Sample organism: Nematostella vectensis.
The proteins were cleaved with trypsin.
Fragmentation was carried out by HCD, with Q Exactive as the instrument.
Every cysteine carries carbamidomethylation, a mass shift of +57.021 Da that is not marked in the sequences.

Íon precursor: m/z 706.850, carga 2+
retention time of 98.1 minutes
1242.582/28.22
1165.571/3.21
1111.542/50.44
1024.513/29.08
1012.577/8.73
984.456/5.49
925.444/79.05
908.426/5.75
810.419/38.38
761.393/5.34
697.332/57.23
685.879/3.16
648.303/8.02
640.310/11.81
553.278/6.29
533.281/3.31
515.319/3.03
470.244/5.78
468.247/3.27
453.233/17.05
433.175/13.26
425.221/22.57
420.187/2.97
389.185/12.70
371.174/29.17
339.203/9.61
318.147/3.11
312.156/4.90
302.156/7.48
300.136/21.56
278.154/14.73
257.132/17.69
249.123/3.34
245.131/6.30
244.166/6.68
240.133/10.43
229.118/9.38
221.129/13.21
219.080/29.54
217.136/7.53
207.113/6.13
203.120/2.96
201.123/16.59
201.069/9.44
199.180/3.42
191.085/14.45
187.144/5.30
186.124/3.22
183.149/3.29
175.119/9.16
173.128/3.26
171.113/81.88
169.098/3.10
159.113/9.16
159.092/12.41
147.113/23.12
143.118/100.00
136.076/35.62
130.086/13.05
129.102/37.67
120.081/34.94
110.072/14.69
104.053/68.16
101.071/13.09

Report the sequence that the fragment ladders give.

Precursor record: m/z 706.850 | charge 2+ | neutral mass 1411.685 Da.

Series: y; read from: C-terminus; start: water plus a proton (19.018):
y1 147.113: +128.095 = K
y2 278.154: +131.041 = M
y3 425.221: +147.067 = F
y4 553.278: +128.057 = Q
y5 640.310: +87.032 = S
y6 697.332: +57.022 = G
y7 810.419: +113.087 = L/I
y8 925.444: +115.025 = D
y9 1024.513: +99.069 = V
y10 1111.542: +87.029 = S
y11 1242.582: +131.040 = M
Delta (MH+ - last y): 170.11 = a gap (could be A + V, or G + L/I, in either order)

The b ions, taken from the N-terminus, build up from a proton (1.007):
b2 171.113: +170.106 = a gap (could be A + V, or G + L/I, in either order)
b3 302.156: +131.043 = M
b4 389.185: +87.029 = S

Result: [170.106 Da]MSVDLGSQFMK, incomplete where a mass is shown. L stands for leucine or isoleucine, which have the same mass.

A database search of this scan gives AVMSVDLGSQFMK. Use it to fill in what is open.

170.106 = AV (calculated 170.106)
Total: 1411.684 Da calculated, 1411.685 Da from the precursor.

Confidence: 0.99
Annotated peaks: 147.113 y1 +K | 278.154 y2 +M | 425.221 y3 +F | 553.278 y4 +Q | 640.310 y5 +S | 697.332 y6 +G | 810.419 y7 +L | 925.444 y8 +D | 1024.513 y9 +V | 1111.542 y10 +S | 1242.582 y11 +M | 171.113 b2 +AV | 302.156 b3 +M | 389.185 b4 +S | 129.102 y1-18 | 130.086 y1-17 | 908.426 y8-17 | 371.174 b4-18 | 470.244 b5-18 | 143.118 a2 | 191.085 int MS-28 | 201.069 int MS-18 | 201.123 int DL-28 | 219.080 int MS | 229.118 int DL | 300.136 int VMS-18 | 318.147 int VMS | 420.187 int GSQF | 433.175 int MSVD | 101.071 immonium Q | 104.053 immonium M | 120.081 immonium F